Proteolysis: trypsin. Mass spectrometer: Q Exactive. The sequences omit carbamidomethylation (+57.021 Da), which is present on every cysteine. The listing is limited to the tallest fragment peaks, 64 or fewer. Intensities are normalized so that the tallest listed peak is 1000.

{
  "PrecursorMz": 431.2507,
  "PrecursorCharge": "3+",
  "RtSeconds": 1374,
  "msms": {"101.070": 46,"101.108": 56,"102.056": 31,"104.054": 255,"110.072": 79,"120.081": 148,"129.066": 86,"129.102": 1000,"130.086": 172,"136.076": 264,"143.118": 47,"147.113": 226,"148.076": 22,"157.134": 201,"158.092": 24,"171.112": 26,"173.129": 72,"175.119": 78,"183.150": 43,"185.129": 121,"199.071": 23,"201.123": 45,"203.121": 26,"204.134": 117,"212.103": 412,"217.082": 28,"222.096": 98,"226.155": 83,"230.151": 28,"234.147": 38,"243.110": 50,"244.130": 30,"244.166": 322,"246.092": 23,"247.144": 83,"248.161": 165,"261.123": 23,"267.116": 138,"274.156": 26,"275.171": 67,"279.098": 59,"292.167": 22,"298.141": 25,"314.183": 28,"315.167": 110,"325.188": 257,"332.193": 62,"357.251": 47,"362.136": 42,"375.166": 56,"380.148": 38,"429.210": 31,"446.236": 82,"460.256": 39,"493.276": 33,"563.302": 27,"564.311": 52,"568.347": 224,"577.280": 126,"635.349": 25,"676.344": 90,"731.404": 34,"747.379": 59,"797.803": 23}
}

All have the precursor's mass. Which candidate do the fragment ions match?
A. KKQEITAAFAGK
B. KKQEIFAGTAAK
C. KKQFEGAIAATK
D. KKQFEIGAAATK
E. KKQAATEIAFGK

The answer is A, KKQEITAAFAGK. Matched fragment ions of the b and y series: 7 for A, 2 for B, 3 for C, 3 for D and 3 for E.

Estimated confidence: firm
Peaks accounted for: y1 at 147.113 | y2 at 204.134 | y3 at 275.171 | y5 at 493.276 | y5^2+ at 247.144 | y6 at 564.311 | b2^2+ at 129.102 | y1-NH3 at 130.086 | a1 at 101.108 | TAA internal at 244.130 | imm(Q) at 101.070 | imm(E) at 102.056 | imm(F) at 120.081
Looks chimeric with: IAVMNQGK [z=2] - b2 at 185.129 | y3 at 332.193 | y4 at 446.236 | y5 at 577.280 | y6 at 676.344 | y7 at 747.379